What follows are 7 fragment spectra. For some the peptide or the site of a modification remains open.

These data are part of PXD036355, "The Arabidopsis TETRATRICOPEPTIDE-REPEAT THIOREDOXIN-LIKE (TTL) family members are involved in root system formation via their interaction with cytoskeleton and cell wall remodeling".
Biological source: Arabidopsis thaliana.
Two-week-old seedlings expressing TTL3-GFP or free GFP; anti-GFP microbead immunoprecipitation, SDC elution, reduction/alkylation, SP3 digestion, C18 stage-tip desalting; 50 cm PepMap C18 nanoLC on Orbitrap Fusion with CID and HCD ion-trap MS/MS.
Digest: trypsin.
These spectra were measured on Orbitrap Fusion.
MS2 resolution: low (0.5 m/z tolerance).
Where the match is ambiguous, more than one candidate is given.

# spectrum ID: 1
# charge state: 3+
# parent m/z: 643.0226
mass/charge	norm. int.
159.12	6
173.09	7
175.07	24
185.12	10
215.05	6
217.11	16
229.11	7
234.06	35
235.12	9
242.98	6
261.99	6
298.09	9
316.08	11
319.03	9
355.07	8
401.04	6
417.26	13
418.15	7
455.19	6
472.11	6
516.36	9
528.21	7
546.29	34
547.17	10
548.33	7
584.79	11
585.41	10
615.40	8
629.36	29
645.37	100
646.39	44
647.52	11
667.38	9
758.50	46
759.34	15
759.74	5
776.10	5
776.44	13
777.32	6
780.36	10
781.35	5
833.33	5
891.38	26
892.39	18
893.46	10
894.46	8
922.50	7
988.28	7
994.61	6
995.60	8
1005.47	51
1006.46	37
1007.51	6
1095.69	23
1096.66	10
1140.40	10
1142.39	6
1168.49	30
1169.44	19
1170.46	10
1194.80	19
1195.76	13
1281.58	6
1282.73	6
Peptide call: NFGVDTVVTTLIFK[+57.0215]TSK (more likely than not, 70%)
Observed mass: 1926.046 Da
Ion assignments:
217.11	y2-NH3
234.06	y2
261.99	b2
319.03	b3
667.38	y5
780.36	y6
781.35	y6 13C
833.33	y15^2
891.38	b16^2
994.61	y8
1095.69	y9
1096.66	y9 13C
1194.80	y10
1195.76	y10 13C

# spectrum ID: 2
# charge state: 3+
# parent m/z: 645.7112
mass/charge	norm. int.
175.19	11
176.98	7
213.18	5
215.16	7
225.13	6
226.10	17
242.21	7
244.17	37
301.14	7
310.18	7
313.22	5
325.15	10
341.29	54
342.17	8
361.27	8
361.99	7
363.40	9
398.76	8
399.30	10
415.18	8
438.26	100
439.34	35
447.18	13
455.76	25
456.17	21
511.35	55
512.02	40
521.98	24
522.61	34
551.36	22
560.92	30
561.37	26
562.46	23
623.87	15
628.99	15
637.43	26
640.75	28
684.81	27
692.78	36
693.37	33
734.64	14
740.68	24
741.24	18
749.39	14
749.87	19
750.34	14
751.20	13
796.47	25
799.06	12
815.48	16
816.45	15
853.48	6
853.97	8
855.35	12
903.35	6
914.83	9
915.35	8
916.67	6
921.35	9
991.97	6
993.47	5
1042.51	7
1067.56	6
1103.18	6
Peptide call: TKGRPK[+57.0215]APQVYTIPPPK (about even, 55%); else [+57.0215]-TKGRPKAPQVYTIPPPK (less likely, 10%)
Too few site-determining ions to place the modification firmly.
Observed mass: 1934.112 Da
Ion assignments (best match):
226.10	y2-H2O
244.17	y2
341.29	y3
363.40	b6^2
398.76	b7^2
438.26	y4
439.34	y4 13C
447.18	b8^2
511.35	b9^2
521.98	y9^2
551.36	y5
560.92	b10^2
692.78	b12^2
749.87	b13^2
796.47	b7
815.48	y7
853.97	y15^2
1042.51	y9

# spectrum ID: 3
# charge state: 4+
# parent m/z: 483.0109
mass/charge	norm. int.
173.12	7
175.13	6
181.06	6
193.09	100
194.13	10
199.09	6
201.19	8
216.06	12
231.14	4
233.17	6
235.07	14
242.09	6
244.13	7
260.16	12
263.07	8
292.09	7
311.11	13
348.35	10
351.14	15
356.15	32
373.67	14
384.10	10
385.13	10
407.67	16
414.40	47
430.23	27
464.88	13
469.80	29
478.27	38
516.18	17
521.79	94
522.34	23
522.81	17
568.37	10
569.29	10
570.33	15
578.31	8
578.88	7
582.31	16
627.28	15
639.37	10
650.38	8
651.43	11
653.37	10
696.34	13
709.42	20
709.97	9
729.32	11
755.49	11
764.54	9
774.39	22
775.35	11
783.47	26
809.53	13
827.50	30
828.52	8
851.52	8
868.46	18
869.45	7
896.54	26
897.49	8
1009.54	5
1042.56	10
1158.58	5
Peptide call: [+57.0215]-YYKDFLSQGVRPSALK (more likely than not, 65%); else YYK[+57.0215]DFLSQGVRPSALK (less likely, 10%)
Too few site-determining ions to place the modification firmly.
Observed mass: 1928.014 Da
Ion assignments (best match):
193.09	a1
242.09	y2-H2O
260.16	y2
348.35	y10^3
356.15	a2
384.10	b2
414.40	y8^2
478.27	y9^2
516.18	y14^3
521.79	y10^2
578.31	y11^2
627.28	b4
653.37	y6-H2O
709.42	y13^2
764.54	y14-H2O^2
774.39	b5
775.35	b5 13C
827.50	y8
828.52	y8 13C
1042.56	y10

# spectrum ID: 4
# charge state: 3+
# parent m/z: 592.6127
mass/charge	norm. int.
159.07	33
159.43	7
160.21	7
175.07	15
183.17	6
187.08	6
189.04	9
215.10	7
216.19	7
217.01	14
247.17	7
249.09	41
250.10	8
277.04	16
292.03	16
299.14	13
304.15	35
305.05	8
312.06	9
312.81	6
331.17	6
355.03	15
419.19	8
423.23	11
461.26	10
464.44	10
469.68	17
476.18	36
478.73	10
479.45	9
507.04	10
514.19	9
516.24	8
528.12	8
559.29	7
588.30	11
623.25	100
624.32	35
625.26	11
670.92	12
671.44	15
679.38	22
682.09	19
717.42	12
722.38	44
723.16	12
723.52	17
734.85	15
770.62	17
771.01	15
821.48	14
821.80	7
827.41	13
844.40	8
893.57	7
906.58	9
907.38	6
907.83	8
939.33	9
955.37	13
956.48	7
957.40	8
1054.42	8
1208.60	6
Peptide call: FEYKN[+0.9840]GSQVVFGDER (highly likely, 95%)
Matched intensity: 47%
Observed mass: 1774.816 Da
Ion assignments:
175.07	y1
249.09	a2
277.04	b2
304.15	y2
312.06	y5^2
419.19	y3
469.68	b8-NH3^2 or b8-H2O^2
476.18	y4
623.25	y5
624.32	y5 13C
679.38	b12^2
722.38	y6
821.48	y7
827.41	b7
955.37	b8
956.48	b8 13C
1054.42	b9
1208.60	y11

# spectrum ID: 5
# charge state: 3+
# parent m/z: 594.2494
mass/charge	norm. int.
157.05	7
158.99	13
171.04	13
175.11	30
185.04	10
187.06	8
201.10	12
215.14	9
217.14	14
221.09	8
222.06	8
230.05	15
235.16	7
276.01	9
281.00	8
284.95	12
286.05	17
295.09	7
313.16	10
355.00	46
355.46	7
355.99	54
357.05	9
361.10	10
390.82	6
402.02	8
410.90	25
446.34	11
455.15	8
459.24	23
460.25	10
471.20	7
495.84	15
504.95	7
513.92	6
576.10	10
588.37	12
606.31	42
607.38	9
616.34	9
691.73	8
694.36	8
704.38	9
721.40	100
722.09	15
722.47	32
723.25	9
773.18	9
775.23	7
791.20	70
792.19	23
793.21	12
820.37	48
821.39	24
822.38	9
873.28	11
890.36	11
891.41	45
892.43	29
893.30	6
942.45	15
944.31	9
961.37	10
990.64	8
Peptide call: C[+57.0215]N[+0.9840]NDNGDVAVDFFHR (highly likely, 85%); else C[+57.0215]NNDN[+0.9840]GDVAVDFFHR (less likely, 5%)
Too few site-determining ions to place the modification firmly.
Matched intensity: 51%
Observed mass: 1779.726 Da
Ion assignments (best match):
175.11	y1
276.01	b2
295.09	y2-NH3
410.90	y6^2
446.34	y7^2
459.24	y3
495.84	y8^2
606.31	y4
607.38	y4 13C
721.40	y5
773.18	b7-H2O
791.20	b7
792.19	b7 13C
820.37	y6
821.39	y6 13C
890.36	b8
891.41	y7
892.43	y7 13C
961.37	b9
990.64	y8

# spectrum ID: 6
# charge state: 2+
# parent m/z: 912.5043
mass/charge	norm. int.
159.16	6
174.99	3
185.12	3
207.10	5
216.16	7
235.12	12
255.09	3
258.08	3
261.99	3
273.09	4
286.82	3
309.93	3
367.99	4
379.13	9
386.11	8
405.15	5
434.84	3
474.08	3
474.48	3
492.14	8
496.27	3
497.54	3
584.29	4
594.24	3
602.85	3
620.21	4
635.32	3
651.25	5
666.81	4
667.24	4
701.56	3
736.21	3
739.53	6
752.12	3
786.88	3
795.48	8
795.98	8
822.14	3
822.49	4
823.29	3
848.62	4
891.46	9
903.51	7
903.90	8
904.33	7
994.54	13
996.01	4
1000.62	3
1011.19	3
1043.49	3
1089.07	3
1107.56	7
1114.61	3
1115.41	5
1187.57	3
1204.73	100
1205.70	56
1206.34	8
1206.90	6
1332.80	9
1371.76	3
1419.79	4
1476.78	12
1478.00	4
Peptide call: YAIGSKPLTAALNVYSR (almost certain, 99%)
Matched intensity: 56%
Observed mass: 1822.994 Da
Cleavage: one end was not made by the enzyme
Ion assignments:
174.99	y1
207.10	a2
235.12	b2
261.99	y2
405.15	b4
492.14	b5
602.85	y11^2
795.48	y15^2
822.49	y7
994.54	y9
1107.56	y10
1187.57	y11-NH3
1204.73	y11
1205.70	y11 13C
1332.80	y12
1371.76	a14
1419.79	y13
1476.78	y14

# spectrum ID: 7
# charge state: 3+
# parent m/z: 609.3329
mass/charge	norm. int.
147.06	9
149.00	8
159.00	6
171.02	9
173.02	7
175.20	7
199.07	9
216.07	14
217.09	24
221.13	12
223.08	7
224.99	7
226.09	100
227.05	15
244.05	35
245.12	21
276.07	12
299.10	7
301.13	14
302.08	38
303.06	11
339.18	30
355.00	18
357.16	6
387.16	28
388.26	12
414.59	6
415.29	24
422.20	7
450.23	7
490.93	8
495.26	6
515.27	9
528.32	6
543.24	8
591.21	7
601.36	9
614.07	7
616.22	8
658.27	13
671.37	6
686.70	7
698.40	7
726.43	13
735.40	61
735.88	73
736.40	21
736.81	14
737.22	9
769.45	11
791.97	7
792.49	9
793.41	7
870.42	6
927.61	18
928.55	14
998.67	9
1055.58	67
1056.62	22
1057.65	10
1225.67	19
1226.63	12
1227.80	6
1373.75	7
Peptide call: [+57.0215]-VSIPFGIGAGTAFEFKK (more likely than not, 70%)
Observed mass: 1824.977 Da
Ion assignments:
147.06	y1
216.07	a2
226.09	b2-H2O
244.05	b2
339.18	b3-H2O
357.16	b3
422.20	y3
450.23	b9^2
490.93	y14^3 or y9-H2O^2
601.36	b5
658.27	b6
686.70	y13^2
698.40	y5
726.43	y14-H2O^2
735.88	y14^2
769.45	y6
791.97	y15^2
870.42	y7
927.61	y8
998.67	y9
1055.58	y10
1056.62	y10 13C
1225.67	y12
1226.63	y12 13C